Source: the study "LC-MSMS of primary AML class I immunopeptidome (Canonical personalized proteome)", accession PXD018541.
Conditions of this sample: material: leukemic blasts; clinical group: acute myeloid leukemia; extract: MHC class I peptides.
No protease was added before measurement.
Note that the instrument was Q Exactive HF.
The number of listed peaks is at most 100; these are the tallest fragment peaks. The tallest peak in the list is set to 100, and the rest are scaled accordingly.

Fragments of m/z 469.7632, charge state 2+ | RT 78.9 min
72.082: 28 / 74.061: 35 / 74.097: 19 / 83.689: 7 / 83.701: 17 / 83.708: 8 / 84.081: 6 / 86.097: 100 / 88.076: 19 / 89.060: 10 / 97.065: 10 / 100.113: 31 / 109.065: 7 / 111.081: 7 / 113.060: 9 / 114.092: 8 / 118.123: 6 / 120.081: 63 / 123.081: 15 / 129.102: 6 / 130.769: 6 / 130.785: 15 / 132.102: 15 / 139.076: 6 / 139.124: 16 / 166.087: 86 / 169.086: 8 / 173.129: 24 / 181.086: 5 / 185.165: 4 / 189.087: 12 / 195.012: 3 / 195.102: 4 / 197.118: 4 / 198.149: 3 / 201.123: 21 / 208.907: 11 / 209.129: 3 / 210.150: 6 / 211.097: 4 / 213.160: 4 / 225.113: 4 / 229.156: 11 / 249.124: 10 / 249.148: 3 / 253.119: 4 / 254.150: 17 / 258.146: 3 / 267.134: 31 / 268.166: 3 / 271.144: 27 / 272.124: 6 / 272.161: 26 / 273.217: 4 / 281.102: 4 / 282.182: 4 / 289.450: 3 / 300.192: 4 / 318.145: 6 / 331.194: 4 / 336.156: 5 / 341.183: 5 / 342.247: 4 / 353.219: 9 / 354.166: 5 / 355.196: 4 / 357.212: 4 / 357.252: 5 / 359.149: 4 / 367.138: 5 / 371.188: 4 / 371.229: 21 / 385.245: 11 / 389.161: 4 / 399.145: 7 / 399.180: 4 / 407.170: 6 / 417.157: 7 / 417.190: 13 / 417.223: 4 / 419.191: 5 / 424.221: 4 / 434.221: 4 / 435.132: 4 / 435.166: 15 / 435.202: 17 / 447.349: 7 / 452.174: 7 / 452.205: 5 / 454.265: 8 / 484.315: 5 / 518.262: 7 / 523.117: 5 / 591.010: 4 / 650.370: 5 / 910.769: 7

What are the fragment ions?
imm. L/I = 86.10; y_1 = 166.09; imm. F = 120.08; imm. T = 74.06; y_2 = 267.13; imm. V = 72.08; b_3 = 272.16; a_2 = 173.13; b_2 = 201.12; internal SALV = 371.23; b_3-H2O = 254.15; b_4 = 385.25; y_2-H2O = 249.12; y_3-H2O = 336.16; b_5 = 484.32; y_3 = 354.17; a_4 = 357.25

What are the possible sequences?
ISALVTSTF
Conf.: 99%

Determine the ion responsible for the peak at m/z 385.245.
The peak at m/z 385.245 is b_4: the first 4 residues (ISAL), charge 1+.

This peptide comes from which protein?
Signal transducer and activator of transcription 5A (STAT5A, P42229), residues 324 to 332 (not unique: other genes encoding it, 1).